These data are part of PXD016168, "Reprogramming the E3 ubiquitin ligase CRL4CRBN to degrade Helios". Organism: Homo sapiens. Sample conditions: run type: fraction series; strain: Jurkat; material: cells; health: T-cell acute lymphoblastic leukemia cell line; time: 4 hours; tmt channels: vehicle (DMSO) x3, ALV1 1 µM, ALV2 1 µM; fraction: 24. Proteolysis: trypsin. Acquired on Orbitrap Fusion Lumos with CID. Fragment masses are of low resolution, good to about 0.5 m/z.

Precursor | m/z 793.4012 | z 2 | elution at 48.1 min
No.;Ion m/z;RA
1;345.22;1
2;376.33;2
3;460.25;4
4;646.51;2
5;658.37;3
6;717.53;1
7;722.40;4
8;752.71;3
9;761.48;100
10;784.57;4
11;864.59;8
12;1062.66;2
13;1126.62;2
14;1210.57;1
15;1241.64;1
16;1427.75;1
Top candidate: [TMT6plex]-DDM[Oxidation]DFAGNVK[TMT6plex]
Assignment confidence: confident
Modified residues: a TMT 6/10/11-plex tag on the N-terminus, oxidation on M3 and a TMT 6/10/11-plex tag on K10
Elemental formula: C62[13C]8H110N14[15N]2O23S
Calculated monoisotopic mass: 1584.7860 Da
Bond coverage: 6 of 9
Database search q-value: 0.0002
Species: Homo sapiens
Order not fixed by the main ion series: M3-D4, G7-V9
Identified fragments:
345.22 b1
376.33 y1
460.25 b2
646.51 y4
717.53 y5
722.40 b4
784.57 p-H2O++
864.59 y6
1126.62 y8
1210.57 b9
1241.64 y9